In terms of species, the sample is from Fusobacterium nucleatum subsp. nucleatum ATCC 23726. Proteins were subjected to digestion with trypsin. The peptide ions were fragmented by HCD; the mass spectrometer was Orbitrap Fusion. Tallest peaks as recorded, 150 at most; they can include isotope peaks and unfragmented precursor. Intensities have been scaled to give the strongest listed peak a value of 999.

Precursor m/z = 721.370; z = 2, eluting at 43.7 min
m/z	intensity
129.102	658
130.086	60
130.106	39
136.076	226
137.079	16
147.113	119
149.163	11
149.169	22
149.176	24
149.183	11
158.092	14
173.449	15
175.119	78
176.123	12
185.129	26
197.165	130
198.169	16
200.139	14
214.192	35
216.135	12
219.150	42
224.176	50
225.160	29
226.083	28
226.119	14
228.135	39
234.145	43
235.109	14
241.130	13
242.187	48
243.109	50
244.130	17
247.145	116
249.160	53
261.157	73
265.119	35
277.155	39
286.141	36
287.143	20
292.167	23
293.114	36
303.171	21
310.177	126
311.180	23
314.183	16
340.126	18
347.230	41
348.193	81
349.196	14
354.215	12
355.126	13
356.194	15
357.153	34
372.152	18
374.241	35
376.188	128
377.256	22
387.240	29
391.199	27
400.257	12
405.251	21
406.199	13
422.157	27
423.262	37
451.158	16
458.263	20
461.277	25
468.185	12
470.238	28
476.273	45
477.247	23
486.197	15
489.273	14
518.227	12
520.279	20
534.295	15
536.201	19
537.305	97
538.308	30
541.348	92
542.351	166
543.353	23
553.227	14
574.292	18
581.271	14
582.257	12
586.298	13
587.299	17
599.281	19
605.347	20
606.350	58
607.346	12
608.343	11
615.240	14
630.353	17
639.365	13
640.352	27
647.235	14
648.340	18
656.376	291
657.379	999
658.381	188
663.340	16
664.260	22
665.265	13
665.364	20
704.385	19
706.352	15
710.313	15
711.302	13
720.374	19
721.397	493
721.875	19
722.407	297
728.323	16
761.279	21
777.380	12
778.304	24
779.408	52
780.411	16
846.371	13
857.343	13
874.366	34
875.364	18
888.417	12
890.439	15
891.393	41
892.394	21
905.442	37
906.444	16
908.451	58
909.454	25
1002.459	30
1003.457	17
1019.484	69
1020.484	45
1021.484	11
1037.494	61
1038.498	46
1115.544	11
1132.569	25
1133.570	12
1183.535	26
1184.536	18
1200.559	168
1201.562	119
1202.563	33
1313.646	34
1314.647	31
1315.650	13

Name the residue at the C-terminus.
Lysine [K].

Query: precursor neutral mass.
Subtract 1.00728 from the m/z and multiply the result by 2: 1440.725 Da.

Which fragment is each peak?
- y1, 147.113
- y2, 310.177
- y3, 423.262
- y4, 537.305
- y5, 665.364
- y6, 779.408
- y7, 908.451
- y8, 1037.494
- y9, 1200.559
- y10, 1313.646
- b2, 242.187
- b3, 405.251
- b4, 534.295
- b5, 663.340
- b6, 777.380
- b7, 905.442
- b8, 1019.484
- b9, 1132.569
- y1-H2O, 129.102
- y1-NH3, 130.086
- y2-H2O, 292.167
- y4-NH3, 520.279
- y5-NH3, 648.340
- y7-H2O, 890.439
- y9-NH3, 1183.535
- b2-H2O, 224.176
- b2-NH3, 225.160
- b3-H2O, 387.240
- b7-NH3, 888.417
- b8-NH3, 1002.459
- b9-NH3, 1115.544
- a2, 214.192
- a3, 377.256
- int. QNL, 356.194
- int. NQN, 357.153
- int. ENQ, 372.152
- int. NLY, 391.199
- int. IYE, 406.199
- int. YEE, 422.157
- int. NQNL, 470.238
- int. ENQN, 486.197
- int. YEEN, 536.201
- imm(Y), 136.076
- y1-H2O M+1, 130.106
- imm(Y) M+1, 137.079
- y2 M+1, 311.180
- y4 M+1, 538.308
- y6 M+1, 780.411
- b7 M+1, 906.444
- y7 M+1, 909.454
- b8-NH3 M+1, 1003.457
- b8 M+1, 1020.484
- b8 M+2, 1021.484
- y8 M+1, 1038.498
- b9 M+1, 1133.570
- y9-NH3 M+1, 1184.536
- y9 M+1, 1201.562
- y9 M+2, 1202.563
- y10 M+1, 1314.647
- y10 M+2, 1315.650

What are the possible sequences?
KIYEENQNLYK
Confidence: confident, 99%

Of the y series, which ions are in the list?
y1, y2, y3, y4, y5, y6, y7, y8, y9 and y10.

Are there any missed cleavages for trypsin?
Uncut after K1; total 1.

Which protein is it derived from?
peptidylprolyl isomerase (HMPREF0397_1431, D5RDZ6), residues 61 to 71.

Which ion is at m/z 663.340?
The m/z 663.340 peak is b5, meaning the first 5 residues (KIYEE), charge 1+.